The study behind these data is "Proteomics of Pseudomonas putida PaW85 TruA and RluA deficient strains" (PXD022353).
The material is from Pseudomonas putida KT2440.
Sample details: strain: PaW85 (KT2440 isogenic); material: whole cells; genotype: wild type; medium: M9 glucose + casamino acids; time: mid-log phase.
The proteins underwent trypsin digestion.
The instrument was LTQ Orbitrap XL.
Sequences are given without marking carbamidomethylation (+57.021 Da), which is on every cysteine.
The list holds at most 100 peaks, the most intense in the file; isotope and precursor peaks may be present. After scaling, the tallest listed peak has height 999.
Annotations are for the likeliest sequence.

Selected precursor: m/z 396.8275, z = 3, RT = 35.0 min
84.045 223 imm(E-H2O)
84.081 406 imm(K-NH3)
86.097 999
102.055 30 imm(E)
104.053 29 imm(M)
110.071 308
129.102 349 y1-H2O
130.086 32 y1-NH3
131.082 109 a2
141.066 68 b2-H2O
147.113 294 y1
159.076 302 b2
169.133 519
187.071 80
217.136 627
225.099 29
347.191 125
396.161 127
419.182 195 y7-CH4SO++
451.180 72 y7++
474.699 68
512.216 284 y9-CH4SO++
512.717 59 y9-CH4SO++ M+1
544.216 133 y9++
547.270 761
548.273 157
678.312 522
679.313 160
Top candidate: TGEGM[Oxidation]M[Oxidation]DCKK (fairly high)
Formula: C44H77N13O19S3
Precursor mass error: -1.2 ppm
Matched intensity: 37%
Bond coverage: 4 of 9